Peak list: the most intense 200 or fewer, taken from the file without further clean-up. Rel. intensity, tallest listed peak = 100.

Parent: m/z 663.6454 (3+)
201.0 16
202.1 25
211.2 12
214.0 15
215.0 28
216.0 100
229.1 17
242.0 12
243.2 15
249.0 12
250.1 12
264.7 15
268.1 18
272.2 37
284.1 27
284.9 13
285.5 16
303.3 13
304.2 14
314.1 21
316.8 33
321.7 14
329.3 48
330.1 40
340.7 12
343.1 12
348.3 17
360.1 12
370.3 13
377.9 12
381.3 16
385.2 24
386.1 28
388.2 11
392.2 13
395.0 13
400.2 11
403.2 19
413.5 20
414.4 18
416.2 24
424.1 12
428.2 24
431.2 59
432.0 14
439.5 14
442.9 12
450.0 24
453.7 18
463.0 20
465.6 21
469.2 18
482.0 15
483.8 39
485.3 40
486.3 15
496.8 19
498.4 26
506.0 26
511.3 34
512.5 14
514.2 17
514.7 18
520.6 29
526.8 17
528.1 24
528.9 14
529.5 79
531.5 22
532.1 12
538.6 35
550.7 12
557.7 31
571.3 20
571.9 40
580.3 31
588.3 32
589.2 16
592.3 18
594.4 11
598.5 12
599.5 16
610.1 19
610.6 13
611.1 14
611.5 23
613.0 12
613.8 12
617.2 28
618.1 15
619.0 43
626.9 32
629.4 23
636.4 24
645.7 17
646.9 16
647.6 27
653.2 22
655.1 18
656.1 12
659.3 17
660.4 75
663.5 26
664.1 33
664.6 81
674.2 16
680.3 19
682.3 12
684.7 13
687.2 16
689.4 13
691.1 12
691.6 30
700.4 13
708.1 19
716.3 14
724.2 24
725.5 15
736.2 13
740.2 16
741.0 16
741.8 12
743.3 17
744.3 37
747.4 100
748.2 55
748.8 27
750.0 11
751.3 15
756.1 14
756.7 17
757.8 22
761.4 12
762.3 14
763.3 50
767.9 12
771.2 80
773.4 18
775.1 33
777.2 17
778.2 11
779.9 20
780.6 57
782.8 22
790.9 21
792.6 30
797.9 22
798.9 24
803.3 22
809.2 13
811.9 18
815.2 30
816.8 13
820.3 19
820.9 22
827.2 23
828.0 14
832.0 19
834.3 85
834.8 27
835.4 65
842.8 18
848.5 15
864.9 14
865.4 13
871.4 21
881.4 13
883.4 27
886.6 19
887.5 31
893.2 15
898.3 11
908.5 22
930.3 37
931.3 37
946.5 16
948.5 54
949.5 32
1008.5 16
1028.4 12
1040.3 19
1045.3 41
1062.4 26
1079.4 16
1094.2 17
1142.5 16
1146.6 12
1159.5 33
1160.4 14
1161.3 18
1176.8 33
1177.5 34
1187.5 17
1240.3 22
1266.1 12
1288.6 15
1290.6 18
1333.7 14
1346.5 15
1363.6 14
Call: TNSGAPVWNNNSSMTVGPR
Probability: 99%
PTMs: none | Formula: C82H129N27O29S | Mass error: -1.3 ppm | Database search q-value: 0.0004 | Precursor neutral mass: 1987.914 Da | Stretches of unproven order: T1-N2, V7-N9, P18-R19
What each peak is:
y2 272.2
y3 329.3
y4 428.2
y5 529.5
y6 660.4
y7 747.4
y8 834.3
y9 948.5
y10 1062.4
y14++ 779.9
y17++ 887.5
b2 216.0
b3 303.3
b4 360.1
b5 431.2
b6 528.1
b5 M+1 432.0
y9 M+1 949.5

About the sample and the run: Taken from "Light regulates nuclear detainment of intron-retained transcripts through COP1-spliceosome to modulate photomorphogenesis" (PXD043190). The sample was prepared from Arabidopsis thaliana. Digested with trypsin. Instrument and fragmentation method: Orbitrap Fusion, HCD. Fragment masses are of low resolution, good to about 0.5 m/z.